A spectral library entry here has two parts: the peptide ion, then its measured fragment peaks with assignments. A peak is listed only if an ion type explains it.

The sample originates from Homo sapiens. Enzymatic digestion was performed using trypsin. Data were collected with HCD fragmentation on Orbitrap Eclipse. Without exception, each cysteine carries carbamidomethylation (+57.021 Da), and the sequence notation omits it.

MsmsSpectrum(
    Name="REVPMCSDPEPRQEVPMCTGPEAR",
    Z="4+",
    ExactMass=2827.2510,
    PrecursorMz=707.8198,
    peakList={856.390: (1000, "b14++"), 905.927: (854, "b15++"), 975.418: (739, "b8+"), 790.359: (569, "y7+"), 1018.452: (516, "y9+"), 630.327: (485, "y6+"), 509.733: (391, "y9++"), 529.279: (370, "y5+"), 927.442: (327, "y16++"), 613.318: (298, "b5+"), 737.364: (287, "int. PEPRQE"), 385.224: (246, "b3+"), 472.255: (232, "y4+"), 814.403: (192, "y14++"), 921.399: (148, "y8+"), 246.157: (134, "y2+"), 1201.493: (124, "b10+"), 241.640: (123, "b4++"), 818.692: (100, "b21+++"), 133.043: (95, "immonium C(cam)")}
)
Estimated confidence: 0.99